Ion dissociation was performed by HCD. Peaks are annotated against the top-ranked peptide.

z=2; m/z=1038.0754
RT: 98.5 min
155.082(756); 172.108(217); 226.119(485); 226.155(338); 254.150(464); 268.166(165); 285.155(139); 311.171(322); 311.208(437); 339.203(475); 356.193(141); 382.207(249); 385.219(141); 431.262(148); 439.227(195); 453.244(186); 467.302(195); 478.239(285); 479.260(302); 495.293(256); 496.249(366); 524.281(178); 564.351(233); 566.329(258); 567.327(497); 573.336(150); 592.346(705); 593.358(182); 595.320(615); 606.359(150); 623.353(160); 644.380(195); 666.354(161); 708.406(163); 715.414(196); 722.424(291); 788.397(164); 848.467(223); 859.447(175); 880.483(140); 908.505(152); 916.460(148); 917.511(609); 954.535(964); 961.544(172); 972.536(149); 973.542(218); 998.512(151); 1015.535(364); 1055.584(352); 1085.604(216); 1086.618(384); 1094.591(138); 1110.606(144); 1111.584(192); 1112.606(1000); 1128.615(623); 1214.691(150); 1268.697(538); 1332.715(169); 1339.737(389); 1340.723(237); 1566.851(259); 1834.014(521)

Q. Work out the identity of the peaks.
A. 268.17: internal-IPG, 285.16: internal-GIGG, 311.17: internal-PAAA, 311.21: a4, 339.20: b4, 382.21: internal-PGIGG, 431.26: y5, 453.24: internal-PAAAAA, 495.29: internal-PGIGGI, 566.33: b7, 573.34: y7, 623.35: b8, 644.38: y8, 715.41: y9, 908.51: y23-18^2, 917.51: y23^2, 954.54: y12, 1055.58: y13, 1094.59: y14-18, 1112.61: y14, 1268.70: y16, 1339.74: y17, 1566.85: y20, 1834.01: y23

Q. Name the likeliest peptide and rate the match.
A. GAIPGIGGIAGVGTPAAAAAAAAAAK 90%